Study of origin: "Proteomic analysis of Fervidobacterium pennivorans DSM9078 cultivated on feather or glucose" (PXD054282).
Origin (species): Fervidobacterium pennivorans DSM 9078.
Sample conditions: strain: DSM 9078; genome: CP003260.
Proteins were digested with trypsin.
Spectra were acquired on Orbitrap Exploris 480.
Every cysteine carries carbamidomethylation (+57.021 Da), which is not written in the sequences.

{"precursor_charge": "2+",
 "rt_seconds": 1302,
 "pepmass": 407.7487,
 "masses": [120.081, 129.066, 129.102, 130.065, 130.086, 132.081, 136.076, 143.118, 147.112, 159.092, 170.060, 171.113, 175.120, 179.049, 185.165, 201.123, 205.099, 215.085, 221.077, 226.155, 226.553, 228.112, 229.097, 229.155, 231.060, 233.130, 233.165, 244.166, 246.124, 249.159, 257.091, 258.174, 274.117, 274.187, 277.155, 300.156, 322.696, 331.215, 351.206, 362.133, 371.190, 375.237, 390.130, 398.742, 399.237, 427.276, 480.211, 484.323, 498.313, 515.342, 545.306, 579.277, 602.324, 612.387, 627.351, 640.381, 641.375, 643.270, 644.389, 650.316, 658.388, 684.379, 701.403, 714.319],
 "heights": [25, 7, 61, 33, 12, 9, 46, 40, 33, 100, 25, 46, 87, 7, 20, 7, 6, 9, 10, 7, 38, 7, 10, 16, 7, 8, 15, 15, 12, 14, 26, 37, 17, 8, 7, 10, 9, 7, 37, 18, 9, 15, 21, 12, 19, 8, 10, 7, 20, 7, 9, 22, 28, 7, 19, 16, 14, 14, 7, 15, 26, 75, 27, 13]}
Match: LGEALRR
Probability correct: 98%
Could also be: n/a
Modifications: none; Elemental formula: C34H63N13O10; Cleavages seen: 6 of 6; Taxon: Fervidobacterium pennivorans; Residues whose order the peaks leave open: none
Ion assignments:
143.118  a2
171.113  b2
175.120  y1
258.174  y4²⁺
300.156  b3
322.696  y5²⁺
331.215  y2
351.206  y6²⁺
371.190  b4
398.742  precursor-H2O²⁺
399.237  precursor-NH3²⁺
427.276  y3-NH3
498.313  y4-NH3
515.342  y4
612.387  a6
627.351  y5-NH3
640.381  b6
644.389  y5
684.379  y6-NH3
701.403  y6